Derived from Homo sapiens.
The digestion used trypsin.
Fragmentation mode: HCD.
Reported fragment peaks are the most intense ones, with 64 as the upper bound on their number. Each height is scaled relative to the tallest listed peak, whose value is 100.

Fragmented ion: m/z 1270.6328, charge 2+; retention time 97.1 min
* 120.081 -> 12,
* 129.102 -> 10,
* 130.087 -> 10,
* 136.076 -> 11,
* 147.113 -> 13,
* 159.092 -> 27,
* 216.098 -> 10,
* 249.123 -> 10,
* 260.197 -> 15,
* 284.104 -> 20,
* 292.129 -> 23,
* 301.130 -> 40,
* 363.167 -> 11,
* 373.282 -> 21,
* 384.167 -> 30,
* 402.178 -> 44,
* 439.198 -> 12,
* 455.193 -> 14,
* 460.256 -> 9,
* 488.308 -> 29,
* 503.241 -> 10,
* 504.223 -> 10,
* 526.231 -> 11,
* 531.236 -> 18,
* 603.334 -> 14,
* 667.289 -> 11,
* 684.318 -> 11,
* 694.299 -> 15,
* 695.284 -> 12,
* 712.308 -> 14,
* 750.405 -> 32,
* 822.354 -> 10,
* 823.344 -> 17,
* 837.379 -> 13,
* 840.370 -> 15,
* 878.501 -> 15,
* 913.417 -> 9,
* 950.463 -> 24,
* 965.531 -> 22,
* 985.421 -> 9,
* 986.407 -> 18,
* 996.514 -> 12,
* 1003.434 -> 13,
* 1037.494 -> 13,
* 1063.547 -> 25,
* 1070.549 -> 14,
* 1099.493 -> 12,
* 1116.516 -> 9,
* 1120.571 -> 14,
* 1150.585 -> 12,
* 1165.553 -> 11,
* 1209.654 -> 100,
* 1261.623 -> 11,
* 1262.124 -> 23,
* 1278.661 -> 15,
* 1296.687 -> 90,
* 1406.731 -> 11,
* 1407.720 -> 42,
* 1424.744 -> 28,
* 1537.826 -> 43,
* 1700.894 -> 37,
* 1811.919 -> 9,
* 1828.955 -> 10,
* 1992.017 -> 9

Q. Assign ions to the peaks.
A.
mz,ion
147.113,y(1) +K
260.197,y(2) +L
373.282,y(3) +L
488.308,y(4) +D
603.334,y(5) +D
750.405,y(6) +F
878.501,y(7) +K
965.531,y(8) +S
1209.654,y(10) +PF
1296.687,y(11) +S
1424.744,y(12) +Q
1537.826,y(13) +L
1700.894,y(14) +Y
1828.955,y(15) +Q
1992.017,y(16) +Y
996.514,y(16)^2
1120.571,y(18)^2 +TF
301.130,b(2) +WN
402.178,b(3) +T
712.308,b(5) +FY
840.370,b(6) +Q
1003.434,b(7) +Y
1116.516,b(8) +L
129.102,y(1)-H2O
130.087,y(1)-NH3
1406.731,y(12)-H2O
1407.720,y(12)-NH3
1811.919,y(15)-NH3
284.104,b(2)-NH3
384.167,b(3)-H2O
531.236,b(4)-H2O
694.299,b(5)-H2O
695.284,b(5)-NH3
822.354,b(6)-H2O
823.344,b(6)-NH3
985.421,b(7)-H2O
986.407,b(7)-NH3
1099.493,b(8)-NH3
684.318,a(5)
1261.623,p-H2O^2
1262.124,p-NH3^2
216.098,internal NT
249.123,internal TF
292.129,internal YQ
363.167,internal NTF
439.198,internal FYQ
455.193,internal YQY
460.256,internal PFSK
526.231,internal NTFY
120.081,F immonium
136.076,Y immonium
159.092,W immonium

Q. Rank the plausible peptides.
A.
1. WNTFYQYLQSPFSKFDDLLK (99%)

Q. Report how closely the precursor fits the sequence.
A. The deviation from the calculated m/z of 1270.6285 is +3.4 ppm.

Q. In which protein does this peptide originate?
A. Protein LEG1 homolog (LEG1, Q6P5S2), residues 186 to 205.

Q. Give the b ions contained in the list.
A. b2, b3, b5, b6, b7 and b8.